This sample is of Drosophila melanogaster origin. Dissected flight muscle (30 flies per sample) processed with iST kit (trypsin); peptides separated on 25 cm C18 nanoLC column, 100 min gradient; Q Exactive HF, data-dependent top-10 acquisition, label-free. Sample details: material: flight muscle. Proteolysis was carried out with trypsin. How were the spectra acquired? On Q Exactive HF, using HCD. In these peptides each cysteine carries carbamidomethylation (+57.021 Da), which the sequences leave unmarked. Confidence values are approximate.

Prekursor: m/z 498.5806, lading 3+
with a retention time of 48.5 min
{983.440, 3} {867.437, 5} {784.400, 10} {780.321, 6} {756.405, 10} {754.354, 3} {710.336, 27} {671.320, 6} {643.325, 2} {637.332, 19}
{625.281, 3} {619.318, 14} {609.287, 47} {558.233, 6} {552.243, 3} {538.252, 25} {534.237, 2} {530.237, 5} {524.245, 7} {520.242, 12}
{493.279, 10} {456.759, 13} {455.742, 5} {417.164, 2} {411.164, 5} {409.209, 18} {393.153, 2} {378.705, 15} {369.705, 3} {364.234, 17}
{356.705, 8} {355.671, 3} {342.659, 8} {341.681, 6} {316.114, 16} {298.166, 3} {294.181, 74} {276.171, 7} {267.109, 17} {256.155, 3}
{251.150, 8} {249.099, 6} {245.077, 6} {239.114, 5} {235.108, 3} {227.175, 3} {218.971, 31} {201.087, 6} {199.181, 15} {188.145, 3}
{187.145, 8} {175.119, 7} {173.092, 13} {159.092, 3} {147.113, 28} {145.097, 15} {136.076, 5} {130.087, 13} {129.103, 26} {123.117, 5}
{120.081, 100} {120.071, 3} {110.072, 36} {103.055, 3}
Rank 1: IIHESGFTAEDFK (secure)
Elemental formula: C68H100N16O22 | Protein: G protein alpha o subunit (Galphao, P16378) | Protein positions: 55-67 | Protein's organism: Drosophila melanogaster | Neutral mass: 1492.720 Da
Peaks accounted for: imm H 110.072, imm F 120.081, y1-18 129.103, y1-17 130.087, internal TA-28 145.097, y1 147.113, internal TA 173.092, a2 199.181, internal AE 201.087, b2 227.175, internal HE-28 239.114, internal ED 245.077, internal HE-18 249.099, internal IH 251.150, internal HE 267.109, y2-18 276.171, y2 294.181, internal AED 316.114, y6^2+ 355.671, b3 364.234, y3 409.209, internal HESG 411.164, internal TAED 417.164, b4 493.279, y4-18 520.242, y4 538.252, y5 609.287, b6-18 619.318, y11-18^2+ 625.281, b6 637.332, y6 710.336, a7 756.405, b7 784.400, b8-18 867.437, y9-18 983.440